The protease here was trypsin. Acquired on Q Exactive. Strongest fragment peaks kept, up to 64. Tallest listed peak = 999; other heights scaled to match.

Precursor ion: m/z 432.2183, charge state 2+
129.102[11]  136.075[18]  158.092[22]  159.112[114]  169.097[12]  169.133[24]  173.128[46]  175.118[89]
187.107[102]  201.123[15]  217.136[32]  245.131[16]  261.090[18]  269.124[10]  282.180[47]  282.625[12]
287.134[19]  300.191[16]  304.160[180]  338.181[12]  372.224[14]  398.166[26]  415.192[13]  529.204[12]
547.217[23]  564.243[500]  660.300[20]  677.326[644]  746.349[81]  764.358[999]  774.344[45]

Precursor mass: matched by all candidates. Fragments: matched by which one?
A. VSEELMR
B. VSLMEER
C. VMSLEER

Candidate B, VSLMEER. b and y ions with a match: 4 for A, 8 for B and 3 for C.

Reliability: 99%
Assigned peaks: 175.118 y1; 304.160 y2; 564.243 y4; 282.625 y4++; 677.326 y5; 764.358 y6; 187.107 b2; 300.191 b3; 158.092 y1-NH3; 287.134 y2-NH3; 415.192 y3-H2O; 547.217 y4-NH3; 660.300 y5-NH3; 746.349 y6-H2O; 169.097 b2-H2O; 282.180 b3-H2O; 159.112 a2; 173.128 internal SL-CO; 201.123 internal SL; 217.136 internal LM-CO; 245.131 internal LM; 261.090 internal ME